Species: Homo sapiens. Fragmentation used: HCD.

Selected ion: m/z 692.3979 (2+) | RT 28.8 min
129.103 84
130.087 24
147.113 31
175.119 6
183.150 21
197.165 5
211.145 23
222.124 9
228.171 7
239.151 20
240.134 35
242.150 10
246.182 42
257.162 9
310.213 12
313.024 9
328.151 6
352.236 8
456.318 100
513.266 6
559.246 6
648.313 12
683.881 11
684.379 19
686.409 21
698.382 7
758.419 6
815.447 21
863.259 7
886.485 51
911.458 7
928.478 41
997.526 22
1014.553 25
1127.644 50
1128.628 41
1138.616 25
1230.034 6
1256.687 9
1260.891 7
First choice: KQLQAETEPIVK [99%]
Formula: C61H106N16O20; Monoisotopic mass: 1382.7769 Da; Matched intensity: 83%; Backbone bonds with an ion: 9 of 11; Protein: Eukaryotic translation initiation factor 3 subunit E (EIF3E, P60228); Taxon: Homo sapiens
Peak identities:
129.103,y1-H2O
130.087,y1-NH3
147.113,y1
183.150,int PI-CO
211.145,int PI
228.171,y2-H2O
239.151,b2-H2O
240.134,b2-NH3
242.150,int QL
246.182,y2
257.162,b2
310.213,int PIV
328.151,int TEP
352.236,b3-H2O
456.318,y4
513.266,b9^2+
683.881,p-NH3^2+
686.409,y6
698.382,b6
815.447,y7
886.485,y8
911.458,b8-NH3
928.478,b8
997.526,y9-NH3
1014.553,y9
1127.644,y10
1138.616,b10